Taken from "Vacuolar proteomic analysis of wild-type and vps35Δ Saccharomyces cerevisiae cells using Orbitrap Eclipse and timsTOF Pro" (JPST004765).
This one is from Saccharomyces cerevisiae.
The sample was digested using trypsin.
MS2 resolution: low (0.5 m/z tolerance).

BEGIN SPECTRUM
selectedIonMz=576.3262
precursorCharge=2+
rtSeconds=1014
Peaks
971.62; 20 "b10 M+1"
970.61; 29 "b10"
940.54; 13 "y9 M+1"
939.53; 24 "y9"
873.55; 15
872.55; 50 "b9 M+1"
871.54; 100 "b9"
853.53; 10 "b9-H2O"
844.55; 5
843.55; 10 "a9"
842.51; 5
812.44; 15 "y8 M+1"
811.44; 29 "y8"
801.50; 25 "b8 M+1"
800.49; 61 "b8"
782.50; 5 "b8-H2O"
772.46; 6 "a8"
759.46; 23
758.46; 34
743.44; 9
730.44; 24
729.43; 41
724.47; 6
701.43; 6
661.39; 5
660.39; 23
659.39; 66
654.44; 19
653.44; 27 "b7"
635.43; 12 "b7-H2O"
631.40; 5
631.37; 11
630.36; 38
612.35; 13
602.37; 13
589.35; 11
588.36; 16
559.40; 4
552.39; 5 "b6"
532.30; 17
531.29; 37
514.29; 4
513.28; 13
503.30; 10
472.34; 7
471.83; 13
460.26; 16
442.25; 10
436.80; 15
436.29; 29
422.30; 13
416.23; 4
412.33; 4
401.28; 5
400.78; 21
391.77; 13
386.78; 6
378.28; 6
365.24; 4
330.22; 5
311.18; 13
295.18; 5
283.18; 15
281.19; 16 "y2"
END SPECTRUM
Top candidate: VLKPGGTFAVY
Match probability: 99%
Calculated monoisotopic mass: 1150.6386 Da | Matched intensity: 40% | Cleavages seen: 7 of 10 | From protein: Sterol 24-C-methyltransferase ERG6 (ERG6, P25087) | Protein's organism: Saccharomyces cerevisiae | Neutral mass: 1150.638 Da | Specificity: one end was not made by the enzyme | Order not shown by the fragments: V1-L2, P4-G6